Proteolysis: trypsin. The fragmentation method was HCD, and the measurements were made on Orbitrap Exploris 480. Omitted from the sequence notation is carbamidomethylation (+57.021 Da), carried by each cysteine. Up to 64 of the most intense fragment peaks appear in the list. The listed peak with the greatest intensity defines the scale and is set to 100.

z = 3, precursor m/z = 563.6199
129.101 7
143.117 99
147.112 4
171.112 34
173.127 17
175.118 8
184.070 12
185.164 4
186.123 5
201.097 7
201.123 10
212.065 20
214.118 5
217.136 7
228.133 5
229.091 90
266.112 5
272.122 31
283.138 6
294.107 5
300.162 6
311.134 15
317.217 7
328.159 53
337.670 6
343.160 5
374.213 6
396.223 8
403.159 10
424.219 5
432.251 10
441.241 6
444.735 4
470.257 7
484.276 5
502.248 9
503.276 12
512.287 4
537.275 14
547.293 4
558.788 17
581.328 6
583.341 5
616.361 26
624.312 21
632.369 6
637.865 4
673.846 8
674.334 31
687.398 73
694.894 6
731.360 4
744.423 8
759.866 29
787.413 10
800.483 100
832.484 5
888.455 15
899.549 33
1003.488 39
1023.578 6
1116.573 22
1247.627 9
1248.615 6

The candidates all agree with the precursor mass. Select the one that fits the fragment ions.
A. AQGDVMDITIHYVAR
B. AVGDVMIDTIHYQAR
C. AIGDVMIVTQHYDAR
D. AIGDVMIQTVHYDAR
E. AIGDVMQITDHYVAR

Option B: AVGDVMIDTIHYQAR. The matched b and y ions number 1 for A, 20 for B, 1 for C, 1 for D and 1 for E.

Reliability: 0.99
Matched peaks:
175.118: y1
374.213: y3
537.275: y4
674.334: y5
337.670: y5++
787.413: y6
888.455: y7
444.735: y7++
1003.488: y8
502.248: y8++
1116.573: y9
558.788: y9++
1247.627: y10
624.312: y10++
673.846: y11++
731.360: y12++
759.866: y13++
171.112: b2
228.133: b3
343.160: b4
424.219: b5-H2O
143.117: a2
272.122: internal VGD
403.159: internal GDVM